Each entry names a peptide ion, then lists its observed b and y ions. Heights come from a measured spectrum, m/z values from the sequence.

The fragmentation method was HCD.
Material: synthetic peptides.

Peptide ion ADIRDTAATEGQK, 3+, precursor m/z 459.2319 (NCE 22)
147.113,6 [y1] 187.071,17 [b2] 281.645,27 [y5 2+] 317.164,27 [y6 2+] 332.193,28 [y3] 336.669,17 [b6 2+] 352.682,6 [y7 2+] 372.188,28 [b7 2+]
407.706,14 [b8 2+] 456.257,2 [b4] 458.230,6 [b9 2+] 461.235,45 [y4] 538.770,11 [y10 2+] 562.283,96 [y5] 571.283,6 [b5] 595.312,71 [y11 2+]
633.320,100 [y6] 652.826,39 [y12 2+] 672.331,40 [b6] 704.357,14 [y7] 743.368,72 [b7] 814.405,33 [b8] 915.453,3 [b9]

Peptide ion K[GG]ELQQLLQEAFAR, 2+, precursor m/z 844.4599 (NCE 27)
175.119,19 [y1] 246.156,25 [y2] 372.188,59 [b2] 393.224,33 [y3] 464.262,37 [y4] 485.272,64 [b3] 593.304,49 [y5] 602.328,1 [y10 2+]
613.330,37 [b4] 658.870,3 [y11 2+] 721.363,80 [y6] 741.389,30 [b5] 834.447,100 [y7] 854.473,43 [b6] 947.531,78 [y8] 967.557,34 [b7]
1075.589,88 [y9] 1095.616,18 [b8] 1203.648,76 [y10] 1224.658,13 [b9] 1295.695,14 [b10] 1316.732,94 [y11] 1442.764,9 [b11] 1445.775,14 [y12]
1513.801,7 [b12]

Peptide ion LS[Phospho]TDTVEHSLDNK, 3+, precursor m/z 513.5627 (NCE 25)
147.113,13 [y1] 261.156,100 [y2] 281.090,23 [b2] 357.182,14 [y6 2+] 376.183,7 [y3] 421.704,6 [y7 2+] 471.238,9 [y8 2+] 482.195,3 [b8 2+]
489.267,4 [y4] 521.762,35 [y9 2+] 576.299,26 [y5] 579.275,39 [y10 2+] 582.253,7 [b10 2+] 629.799,69 [y11 2+] 639.766,14 [b11 2+] 713.298,53 [y12 2+]
842.400,22 [y7] 941.469,7 [y8] 1042.516,5 [y9]

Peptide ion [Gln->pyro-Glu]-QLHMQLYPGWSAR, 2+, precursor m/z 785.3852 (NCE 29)
175.119,5 [y1] 246.156,2 [y2] 333.188,6 [y3] 362.182,66 [b3] 493.223,22 [b4] 519.267,2 [y4] 576.289,5 [y5] 621.281,50 [b5]
673.342,100 [y6] 734.365,44 [b6] 836.405,48 [y7] 897.429,20 [b7] 949.489,33 [y8] 1077.548,32 [y9] 1208.588,23 [y10]

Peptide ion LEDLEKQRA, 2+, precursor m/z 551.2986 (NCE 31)
243.134,32 [b2] 246.156,7 [y2] 316.180,3 [y5 2+] 358.161,51 [b3] 372.722,17 [y6 2+] 374.215,22 [y3] 430.235,56 [y7 2+] 471.245,3 [b4]
494.757,44 [y8 2+] 502.310,39 [y4] 506.775,6 [b8 2+] 631.352,47 [y5] 744.436,33 [y6] 859.463,100 [y7] 988.506,28 [y8]

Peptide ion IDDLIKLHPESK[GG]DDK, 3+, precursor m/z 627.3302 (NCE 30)
147.113,10 [y1] 189.087,6 [y3 2+] 229.118,31 [b2] 262.140,21 [y2] 344.145,28 [b3] 457.229,12 [b4] 466.720,50 [y7 2+] 535.249,7 [y8 2+]
570.313,5 [b5] 591.791,3 [y9 2+] 619.305,4 [y4] 655.839,33 [y10 2+] 698.408,6 [b6] 706.337,11 [y5] 712.381,37 [y11 2+] 768.923,14 [y12 2+]
809.925,13 [b13 2+] 826.436,49 [y13 2+] 883.950,100 [y14 2+] 932.432,47 [y7] 948.551,16 [b8] 1069.491,14 [y8] 1182.575,11 [y9]